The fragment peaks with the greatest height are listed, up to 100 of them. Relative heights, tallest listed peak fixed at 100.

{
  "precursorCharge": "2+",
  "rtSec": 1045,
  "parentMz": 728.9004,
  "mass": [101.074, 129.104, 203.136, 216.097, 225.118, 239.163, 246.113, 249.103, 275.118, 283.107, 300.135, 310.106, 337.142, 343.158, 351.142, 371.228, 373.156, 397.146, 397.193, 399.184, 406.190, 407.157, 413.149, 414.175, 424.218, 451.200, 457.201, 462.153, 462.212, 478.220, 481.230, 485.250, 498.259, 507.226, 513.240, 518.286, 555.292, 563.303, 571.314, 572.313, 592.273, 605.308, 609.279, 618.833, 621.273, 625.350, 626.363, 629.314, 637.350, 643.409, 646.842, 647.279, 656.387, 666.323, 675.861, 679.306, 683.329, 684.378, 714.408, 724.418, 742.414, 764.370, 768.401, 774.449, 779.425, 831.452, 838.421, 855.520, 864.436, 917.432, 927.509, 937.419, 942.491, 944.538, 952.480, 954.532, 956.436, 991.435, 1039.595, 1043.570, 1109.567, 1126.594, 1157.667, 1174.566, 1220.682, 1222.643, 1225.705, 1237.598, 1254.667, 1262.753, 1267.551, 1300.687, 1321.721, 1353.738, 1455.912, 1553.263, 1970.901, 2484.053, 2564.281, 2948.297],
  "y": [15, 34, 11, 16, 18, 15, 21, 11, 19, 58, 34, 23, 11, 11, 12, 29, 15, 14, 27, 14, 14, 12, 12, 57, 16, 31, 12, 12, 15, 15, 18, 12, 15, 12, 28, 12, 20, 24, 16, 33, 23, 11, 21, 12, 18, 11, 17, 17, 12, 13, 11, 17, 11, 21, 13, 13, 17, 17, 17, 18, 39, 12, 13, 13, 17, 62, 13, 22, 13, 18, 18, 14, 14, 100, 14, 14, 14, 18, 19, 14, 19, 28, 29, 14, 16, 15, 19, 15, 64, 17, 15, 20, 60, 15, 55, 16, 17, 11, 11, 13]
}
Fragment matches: {"y2": 203.136, "y7": 774.449, "y8": 831.452, "y9": 944.538, "y10": 1043.570, "y11": 1157.667, "b3": 300.135, "b4": 414.175, "b5": 513.240, "b7": 683.329, "b11": 1126.594, "b12": 1254.667, "b13++": 684.378, "y9-NH3": 927.509, "b3-NH3": 283.107, "b4-NH3": 397.146, "b6-NH3": 609.279, "b7-NH3": 666.323, "b8-NH3": 779.425, "b11-NH3": 1109.567, "b11-NH3++": 555.292, "b12-NH3": 1237.598, "b12-H2O++": 618.833, "b13-NH3++": 675.861, "a5": 485.250, "imm. Q": 101.074}
Sequence: NGQNVIGLKDSQIA, 99%
Molecular formula: C61H105N19O22 | Intensity explained: 36% | Backbone bonds with an ion: 8 of 13 | Measured neutral mass: 1455.786 Da

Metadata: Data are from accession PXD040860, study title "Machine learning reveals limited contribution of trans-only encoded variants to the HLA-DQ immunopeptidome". This sample is of Homo sapiens origin. The sample: run type: fraction series; strain: IHW09063; material: HLA-homozygous B lymphoblastoid cells; medium: RPMI with 15% fetal bovine serum and sodium pyruvate; extract: HLA-DQ-bound peptides (SPVL3 antibody affinity eluate); fraction: RP-HPLC fraction 19. Peptides analyzed as is, no protease digest. Tandem mass spectra were obtained on TripleTOF 5600.